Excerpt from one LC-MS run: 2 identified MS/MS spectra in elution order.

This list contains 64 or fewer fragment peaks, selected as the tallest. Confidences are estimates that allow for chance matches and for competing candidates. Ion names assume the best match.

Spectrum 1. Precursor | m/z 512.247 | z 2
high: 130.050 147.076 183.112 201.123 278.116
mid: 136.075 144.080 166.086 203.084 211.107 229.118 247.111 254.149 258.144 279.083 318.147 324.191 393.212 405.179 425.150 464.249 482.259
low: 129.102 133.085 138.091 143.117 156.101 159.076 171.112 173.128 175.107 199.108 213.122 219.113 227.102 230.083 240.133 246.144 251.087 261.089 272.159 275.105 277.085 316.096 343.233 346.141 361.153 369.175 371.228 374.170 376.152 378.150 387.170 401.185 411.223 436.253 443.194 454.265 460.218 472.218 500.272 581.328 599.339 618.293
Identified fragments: 201.123 [a2], 147.076 [y1], 130.050 [y1-NH3], 278.116 [y2], 229.118 [b2], 258.144 [internal SAV], 279.083 [internal M[Oxidation]M], 405.179 [internal SAVM[Oxidation]], 247.111 [internal VM[Oxidation]], 318.147 [internal AVM[Oxidation]], 211.107 [b2-H2O], 425.150 [y3], 254.149 [internal LSA-H2O], 324.191 [b3-H2O], 482.259 [b5-H2O], 411.223 [b4-H2O], 460.218 [y4-CH4SO], 500.272 [b5], 371.228 [internal VLSA], 261.089 [y2-NH3], 361.153 [y3-CH4SO], 272.159 [internal LSA], 618.293 [y6-CH4SO], 581.328 [b6-H2O], 251.087 [internal M[Oxidation]M-CO], 159.076 [internal SA], 171.112 [internal AV], 378.150 [internal VM[Oxidation]M], 240.133 [internal SAV-H2O], 599.339 [b6], 143.117 [internal AV-CO]
Putative peptide: EVLSAVM[Oxidation]MQ (secure)
PTMs: oxidation on M7
Share of listed intensity explained: 67%
Bond coverage: 5 of 8
Measured neutral mass: 1022.479 Da
Stretches of unproven order: E1-V2, L3-A5

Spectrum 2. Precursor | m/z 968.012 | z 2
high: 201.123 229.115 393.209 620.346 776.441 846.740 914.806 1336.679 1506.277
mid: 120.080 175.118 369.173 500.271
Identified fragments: 1336.679 [y13], 620.346 [y6], 776.441 [y8], 229.115 [b2], 201.123 [a2], 500.271 [b5], 175.118 [y1], 120.080 [immonium F]
Putative peptide: EVLSAVMMQGLGVGGAFIR (probable)
PTMs: none
Share of listed intensity explained: 56%
Bond coverage: 6 of 18
Measured neutral mass: 1934.009 Da
Stretches of unproven order: E1-V2, L3-A5, M7-L11, G12-V13, G14-I18

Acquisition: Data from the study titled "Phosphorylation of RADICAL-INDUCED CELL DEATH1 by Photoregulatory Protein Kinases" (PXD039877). This sample is of Arabidopsis thaliana origin. Conditions of this sample: material: recombinant GST-RCD1 protein; extract: TiO2 phosphopeptide enrichment. Proteins were digested with trypsin. Note that the data were acquired on Q Exactive HF with HCD fragmentation.